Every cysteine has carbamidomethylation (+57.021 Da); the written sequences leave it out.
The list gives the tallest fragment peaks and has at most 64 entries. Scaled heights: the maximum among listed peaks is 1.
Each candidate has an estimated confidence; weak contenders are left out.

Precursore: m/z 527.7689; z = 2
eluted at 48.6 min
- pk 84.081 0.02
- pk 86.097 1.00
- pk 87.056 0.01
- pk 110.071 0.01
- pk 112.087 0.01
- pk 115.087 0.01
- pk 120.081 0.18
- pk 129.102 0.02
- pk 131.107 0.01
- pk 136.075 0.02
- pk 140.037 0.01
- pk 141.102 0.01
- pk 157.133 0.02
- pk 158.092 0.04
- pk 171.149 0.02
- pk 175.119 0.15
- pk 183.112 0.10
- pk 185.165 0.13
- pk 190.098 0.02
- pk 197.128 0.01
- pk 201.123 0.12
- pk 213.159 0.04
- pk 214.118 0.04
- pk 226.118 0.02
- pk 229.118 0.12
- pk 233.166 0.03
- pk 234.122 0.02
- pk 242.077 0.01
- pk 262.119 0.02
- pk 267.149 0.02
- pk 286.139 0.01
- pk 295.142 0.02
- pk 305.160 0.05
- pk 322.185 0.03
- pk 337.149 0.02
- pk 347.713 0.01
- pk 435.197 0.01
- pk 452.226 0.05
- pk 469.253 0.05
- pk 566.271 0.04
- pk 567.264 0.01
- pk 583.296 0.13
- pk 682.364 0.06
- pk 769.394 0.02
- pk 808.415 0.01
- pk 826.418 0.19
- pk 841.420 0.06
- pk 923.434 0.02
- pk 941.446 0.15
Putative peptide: LDGSVNFFR (0.99)
Elemental formula: C48H71N13O14 | Precursor mass error: -1.0 ppm | Explained intensity: 80% | Cleavages seen: 8 of 8 | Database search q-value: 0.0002 | Protein match: Angiopoietin-related protein 2 (ANGPTL2, Q9UKU9) | Position in protein: 323-331 | Species: Homo sapiens | Measured neutral mass: 1053.523 Da | Order not shown by the fragments: none
Peak identities: 175.119 (y1+), 322.185 (y2+), 469.253 (y3+), 583.296 (y4+), 682.364 (y5+), 769.394 (y6+), 826.418 (y7+), 941.446 (y8+), 229.118 (b2+), 286.139 (b3+), 158.092 (y1-NH3+), 305.160 (y2-NH3+), 452.226 (y3-NH3+), 566.271 (y4-NH3+), 808.415 (y7-H2O+), 923.434 (y8-H2O+), 201.123 (a2+), 214.118 (int VN), 234.122 (int NF-CO), 262.119 (int NF), 267.149 (int FF-CO), 295.142 (int FF), 86.097 (imm. L/I), 87.056 (imm. N), 112.087 (imm. R-NH3), 120.081 (imm. F)

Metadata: Source species: Homo sapiens. enzyme=trypsin. Acquisition was done on LTQ Orbitrap Velos.